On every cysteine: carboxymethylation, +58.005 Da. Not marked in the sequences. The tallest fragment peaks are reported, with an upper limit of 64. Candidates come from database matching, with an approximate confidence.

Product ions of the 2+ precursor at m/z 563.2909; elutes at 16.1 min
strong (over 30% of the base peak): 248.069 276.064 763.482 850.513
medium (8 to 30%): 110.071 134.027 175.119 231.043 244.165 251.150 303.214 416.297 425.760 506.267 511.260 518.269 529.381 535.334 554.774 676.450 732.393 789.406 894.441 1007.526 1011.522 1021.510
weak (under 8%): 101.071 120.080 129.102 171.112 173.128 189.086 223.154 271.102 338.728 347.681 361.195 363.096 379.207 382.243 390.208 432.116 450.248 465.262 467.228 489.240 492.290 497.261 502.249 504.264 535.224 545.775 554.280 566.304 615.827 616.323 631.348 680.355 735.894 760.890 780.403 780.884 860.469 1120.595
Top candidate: NCSSFLIKR - high, 99%
Chemical formula: C48H80N14O15S
Monoisotopic mass: 1124.5648 Da
Precursor error: +2.1 ppm
Bond coverage: 8 of 8
From protein: Large ribosomal subunit protein eL28 (RPL28, P46779)
Protein positions: 12-20
Species: Homo sapiens
Residues whose order the peaks leave open: none
Peak labels:
mz,ion
120.08,Imm-F
175.12,y1+
248.07,a2+
276.06,b2+
303.21,y2+
338.73,y5++
363.10,b3+
382.24,y6++
416.30,y3+
425.76,y7++
432.12,b4-H2O+
467.23,b8-H2O++
497.26,y8-H2O++
506.27,y8++
529.38,y4+
554.28,precursor-H2O++
554.77,precursor-NH3++
676.45,y5+
763.48,y6+
850.51,y7+
1011.52,y8+

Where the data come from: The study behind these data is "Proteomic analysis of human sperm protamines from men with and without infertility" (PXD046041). The biological material was derived from Homo sapiens. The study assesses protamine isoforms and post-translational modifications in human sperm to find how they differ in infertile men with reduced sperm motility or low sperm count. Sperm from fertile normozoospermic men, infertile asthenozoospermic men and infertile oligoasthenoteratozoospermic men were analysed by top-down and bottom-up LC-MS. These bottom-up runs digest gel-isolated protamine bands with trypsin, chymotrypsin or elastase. Sample conditions: material: sperm; extract: acid-extracted protamines, gel bands of protamine 1 and 2. Proteolytic enzyme: trypsin. These spectra were measured on Orbitrap Fusion Lumos.